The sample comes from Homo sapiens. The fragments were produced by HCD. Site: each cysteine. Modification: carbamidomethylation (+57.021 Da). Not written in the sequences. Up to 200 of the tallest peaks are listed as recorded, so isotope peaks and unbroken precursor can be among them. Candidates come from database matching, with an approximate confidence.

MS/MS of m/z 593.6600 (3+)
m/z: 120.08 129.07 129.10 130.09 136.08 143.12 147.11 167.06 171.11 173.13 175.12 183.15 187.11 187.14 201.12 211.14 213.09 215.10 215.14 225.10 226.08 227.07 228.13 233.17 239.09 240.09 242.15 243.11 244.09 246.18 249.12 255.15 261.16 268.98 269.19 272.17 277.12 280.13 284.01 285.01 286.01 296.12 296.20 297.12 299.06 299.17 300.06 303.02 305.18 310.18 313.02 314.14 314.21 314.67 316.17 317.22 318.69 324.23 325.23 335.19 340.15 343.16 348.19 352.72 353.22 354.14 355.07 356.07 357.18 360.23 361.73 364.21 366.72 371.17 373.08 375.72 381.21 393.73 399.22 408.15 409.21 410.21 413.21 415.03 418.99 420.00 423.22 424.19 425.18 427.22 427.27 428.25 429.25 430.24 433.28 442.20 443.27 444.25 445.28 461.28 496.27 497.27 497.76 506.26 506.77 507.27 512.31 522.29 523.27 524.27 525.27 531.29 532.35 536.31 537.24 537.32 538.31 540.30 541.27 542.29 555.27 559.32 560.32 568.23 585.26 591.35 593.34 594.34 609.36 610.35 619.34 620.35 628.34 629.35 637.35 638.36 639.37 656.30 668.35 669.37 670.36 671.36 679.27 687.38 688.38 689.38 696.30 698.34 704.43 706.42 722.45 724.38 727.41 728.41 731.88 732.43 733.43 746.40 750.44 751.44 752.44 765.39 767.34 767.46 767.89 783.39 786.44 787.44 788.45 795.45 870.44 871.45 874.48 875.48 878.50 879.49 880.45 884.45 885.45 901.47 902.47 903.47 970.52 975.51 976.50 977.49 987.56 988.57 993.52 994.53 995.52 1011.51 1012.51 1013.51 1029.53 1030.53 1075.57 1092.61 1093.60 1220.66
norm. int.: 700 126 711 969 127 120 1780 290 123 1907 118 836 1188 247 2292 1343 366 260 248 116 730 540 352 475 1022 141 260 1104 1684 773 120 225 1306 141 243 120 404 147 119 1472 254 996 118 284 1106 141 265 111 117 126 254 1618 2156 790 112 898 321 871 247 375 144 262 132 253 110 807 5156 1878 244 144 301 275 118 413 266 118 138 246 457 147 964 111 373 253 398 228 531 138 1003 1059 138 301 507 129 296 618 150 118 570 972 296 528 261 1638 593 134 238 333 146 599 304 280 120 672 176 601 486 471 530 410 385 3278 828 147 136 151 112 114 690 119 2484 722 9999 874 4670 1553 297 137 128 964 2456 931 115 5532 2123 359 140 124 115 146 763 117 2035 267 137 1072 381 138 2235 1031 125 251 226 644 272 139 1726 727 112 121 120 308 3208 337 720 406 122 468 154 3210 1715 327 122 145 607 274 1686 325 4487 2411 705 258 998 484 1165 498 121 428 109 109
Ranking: {"LPLPDTIQDVQNQAVK": "secure"}
Chemical formula: C78H131N21O26; Calculated monoisotopic mass: 1777.9574 Da; Matched intensity: 52%; Order not shown by the fragments: L1-P2, P4-D5
Fragment matches: {"147.11": "y1", "246.18": "y2", "317.22": "y3", "445.28": "y4", "559.32": "y5", "687.38": "y6", "786.44": "y7", "393.73": "y7^2+", "901.47": "y8", "1029.53": "y9", "211.14": "b2", "324.23": "b3", "536.31": "b5", "637.35": "b6", "750.44": "b7", "878.50": "b8", "993.52": "b9", "129.10": "y1-H2O", "130.09": "y1-NH3", "427.27": "y4-H2O", "428.25": "y4-NH3", "542.29": "y5-NH3", "884.45": "y8-NH3", "1011.51": "y9-H2O", "1012.51": "y9-NH3", "506.26": "y9-H2O^2+", "619.34": "b6-H2O", "732.43": "b7-H2O", "975.51": "b9-H2O", "976.50": "b9-NH3", "1075.57": "b10-NH3", "183.15": "a2", "609.36": "a6", "143.12": "int. AV-CO", "171.11": "int. AV", "187.11": "int. DV-CO", "187.14": "int. TI-CO", "213.09": "int. PD", "215.10": "int. DV", "215.14": "int. TI", "228.13": "int. VQ", "242.15": "int. IQ", "243.11": "int. QN", "244.09": "int. QD", "296.12": "int. PDT-H2O", "299.17": "int. QAV", "314.14": "int. PDT", "343.16": "int. QDV", "357.18": "int. IQD", "371.17": "int. QNQ", "413.21": "int. NQAV", "423.22": "int. PLPD", "427.22": "int. LPDT", "442.20": "int. QNQA", "524.27": "int. PLPDT", "555.27": "int. PDTIQ", "325.23": "b3 isotope", "506.77": "y9-H2O^2+ isotope", "507.27": "y9-H2O^2+ 2nd isotope", "560.32": "y5 isotope", "620.35": "b6-H2O isotope", "638.36": "b6 isotope", "639.37": "b6 2nd isotope", "688.38": "y6 isotope", "689.38": "y6 2nd isotope", "733.43": "b7-H2O isotope", "751.44": "b7 isotope", "752.44": "b7 2nd isotope", "787.44": "y7 isotope", "788.45": "y7 2nd isotope", "879.49": "b8 isotope", "885.45": "y8-NH3 isotope", "902.47": "y8 isotope", "903.47": "y8 2nd isotope", "994.53": "b9 isotope", "1013.51": "y9-NH3 isotope", "1030.53": "y9 isotope"}